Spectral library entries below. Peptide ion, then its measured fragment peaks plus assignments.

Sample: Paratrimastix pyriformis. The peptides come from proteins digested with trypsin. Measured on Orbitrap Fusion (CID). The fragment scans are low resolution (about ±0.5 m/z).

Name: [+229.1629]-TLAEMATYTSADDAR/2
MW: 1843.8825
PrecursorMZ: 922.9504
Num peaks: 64
331.3 192 b(1)
361.2 210 y(3)
362.2 58 y(3) iso1
444.3 263 b(2)
445.3 81 b(2) iso1
515.4 216 b(3)
516.4 61 b(3) iso1
547.2 79 y(5)
616.3 64
617.5 55
634.3 100 y(6)
644.4 509 b(4)
645.4 222 b(4) iso1
735.3 132 y(7)
736.3 131
747.4 62 a(5)
775.3 307 b(5)
776.4 272
846.4 265 b(6)
847.5 296
891.5 68
892.3 73
898.4 110 y(8)
899.4 159
901.4 435
902.5 82
905.3 120
914.5 858
929.5 88 b(7)-H2O
930.5 79
947.5 189 b(7)
948.5 186
999.5 210 y(9)
1000.5 164 y(9) iso1
1070.5 180 y(10)
1071.5 208
1092.7 149 b(8)-H2O
1093.7 159
1110.6 90 b(8)
1111.8 64
1194.7 65 b(9)-NH3
1201.7 209 y(11)
1202.7 407
1211.7 110 b(9)
1212.8 151
1281.8 59 b(10)-NH3
1330.7 134 y(12)
1331.7 248
1352.8 83
1401.7 157 y(13)
1402.7 363
1484.9 128 b(12)
1485.9 413
1514.9 117 y(14)
1515.8 254
1582.8 133
1599.9 373 b(13)
1600.9 999
1601.8 100
1616.9 100
1687.9 80
1689.8 95
1690.9 259
1691.9 249
Confidence in the match: 0.99

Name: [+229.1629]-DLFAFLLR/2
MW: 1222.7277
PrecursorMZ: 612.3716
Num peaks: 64
175.2 93 y(1)
227.2 36
230.2 127
248.2 62
271.2 169 y(2)-NH3
273.4 61
288.4 32
344.3 33
345.2 486 b(1)
376.3 53
384.4 59
401.3 88 y(3)
412.2 54
430.4 106 a(2)
441.2 45
442.3 65
443.2 34
458.3 181 b(2)
465.1 68
468.7 59
521.8 54
524.4 45
546.4 45
548.2 114 y(4)
549.9 32
567.7 45
577.4 67 a(3)
582.5 36
590.4 44
591.3 45
594.3 86
595.1 30
603.4 266 prec-H2O++
604.4 31
605.4 146 b(3)
619.3 107 y(5)
645.4 29
648.5 56
659.4 31
673.5 54
675.1 38
676.3 500 b(4)
730.1 48
766.5 387 y(6)
781.4 37
782.8 39
783.4 44
795.6 45
823.5 999 b(5)
879.6 472 y(7)
889.4 34
908.4 50
936.6 987 b(6)
937.8 30 b(6) iso1
938.5 36
994.6 210
1049.0 37
1049.8 402 b(7)
1050.7 51 b(7) iso1
1065.7 145
1066.6 175
1067.7 454
1068.9 589
1070.0 153
Confidence in the match: 0.99

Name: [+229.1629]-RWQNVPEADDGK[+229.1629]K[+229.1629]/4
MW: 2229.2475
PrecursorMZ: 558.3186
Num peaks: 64
227.2 24
230.3 42
344.4 16
369.7 21
376.6 59
386.3 15
394.0 77
395.1 18
396.0 806 y(3)++
399.3 40
408.0 236 b(4)++ or y(7)+++
413.3 20
434.3 16
440.2 119 y(8)+++
443.6 364
453.5 409 y(4)++
457.4 220 b(5)++
458.4 16
506.0 48 b(6)++
511.0 59
528.2 32
546.6 249 y(6)++
549.8 16
570.3 44 b(7)++
570.9 42
581.4 14
601.9 25
611.1 92 y(7)++
619.1 38
625.4 56
632.5 15
633.3 14
634.3 19
635.5 25
636.6 29
641.5 19
650.9 16
659.7 873 y(8)++
663.6 357 b(9)++
668.0 85
683.3 17
685.7 83
686.9 134
692.4 999
694.2 24
701.2 15
702.1 18
709.2 46
712.4 18
720.7 244 b(10)++
721.5 308
750.3 14
797.4 52 b(4)-NH3
798.4 16 b(4)-NH3 iso1
814.5 32 b(4)
815.7 16
885.5 25
886.5 15
896.4 25 b(5)-NH3
897.4 14 b(5)-NH3 iso1
913.4 57 b(5)
914.6 32 b(5) iso1
942.6 36
961.8 32
Confidence in the match: 0.99

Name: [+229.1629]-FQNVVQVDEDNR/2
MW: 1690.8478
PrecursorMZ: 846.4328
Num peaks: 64
272.2 88 y(2)-NH3
289.1 360 y(2)
329.5 169
377.4 118 b(1)
404.2 71 y(3)
428.4 90
429.4 95 y(7)-H2O++
485.1 52
499.3 56
500.4 125
505.3 141 b(2)
533.2 474 y(4)
569.4 70
583.8 50
585.3 49 y(10)-H2O++
586.4 151
587.4 253
588.4 74
591.2 66 a(3)
619.2 130 b(3)
648.1 55 y(5)
672.4 99
682.5 210
690.4 79 a(4)
699.5 56
700.4 289 b(4)-H2O
701.5 57
713.8 60
718.4 241 b(4)
747.2 111 y(6)
782.5 82
813.1 65
814.6 127
817.5 290 b(5)
818.5 76 b(5) iso1
819.4 52
823.5 72
824.3 69
828.3 137
829.3 238
830.5 58
832.3 47
837.7 435 prec-H2O++
838.5 99
875.4 69 y(7)
876.0 57
945.7 334 b(6)
974.5 204 y(8)
996.4 48
1044.6 165 b(7)
1073.6 122 y(9)
1159.8 762 b(8)
1160.7 63 b(8) iso1
1161.5 48
1187.7 189 y(10)
1288.9 106 b(9)
1315.8 153 y(11)
1403.8 999 b(10)
1405.0 55 b(10) iso1
1517.8 70 b(11)
1534.9 123
1535.8 120
1536.9 84
1538.0 134
Confidence in the match: 0.99